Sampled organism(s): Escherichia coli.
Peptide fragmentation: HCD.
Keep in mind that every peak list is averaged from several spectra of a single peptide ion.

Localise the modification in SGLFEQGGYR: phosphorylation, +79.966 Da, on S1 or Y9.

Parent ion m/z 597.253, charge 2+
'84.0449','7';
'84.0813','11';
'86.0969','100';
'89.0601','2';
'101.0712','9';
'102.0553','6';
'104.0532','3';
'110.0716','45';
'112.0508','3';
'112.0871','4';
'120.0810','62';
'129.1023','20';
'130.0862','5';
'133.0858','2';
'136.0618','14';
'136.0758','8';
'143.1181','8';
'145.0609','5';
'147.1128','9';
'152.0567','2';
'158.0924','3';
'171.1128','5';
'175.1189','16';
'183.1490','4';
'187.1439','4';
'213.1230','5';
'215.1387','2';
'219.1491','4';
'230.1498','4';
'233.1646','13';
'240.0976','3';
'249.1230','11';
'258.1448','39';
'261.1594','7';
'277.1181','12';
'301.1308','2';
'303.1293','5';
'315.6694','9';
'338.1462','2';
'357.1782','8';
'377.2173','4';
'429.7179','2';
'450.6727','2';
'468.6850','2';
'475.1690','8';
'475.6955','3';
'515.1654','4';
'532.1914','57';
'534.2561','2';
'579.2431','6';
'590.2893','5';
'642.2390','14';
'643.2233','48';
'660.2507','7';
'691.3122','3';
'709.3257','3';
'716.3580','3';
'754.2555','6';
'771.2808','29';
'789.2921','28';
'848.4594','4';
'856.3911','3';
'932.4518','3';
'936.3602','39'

Localized to Y9: SGLFEQGGY(ph)R. Ion evidence (b3 at 258.1448, y4 at 532.1914 and y7 at 936.3602) fits Y9, not S1.

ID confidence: high
Peak labels: immonium E-H2O at 84.0449, immonium L/I at 86.0969, immonium Q at 101.0712, immonium E at 102.0553, immonium R-NH3 at 112.0871, immonium F at 120.0810, immonium Y at 136.0758, internal GL-CO at 143.1181, b2 at 145.0609, y1-NH3 at 158.0924, internal GL at 171.1128, y1 at 175.1189, a3 at 230.1498, internal LF-CO at 233.1646, internal FE-CO at 249.1230, b3 at 258.1448, internal LF at 261.1594, internal FE at 277.1181, y7(2+) at 468.6850, y3 at 475.1690, y4-NH3 at 515.1654, y4 at 532.1914, b5 at 534.2561, y5-NH3 at 643.2233, y5 at 660.2507, y6-H2O at 771.2808, y6 at 789.2921, y7 at 936.3602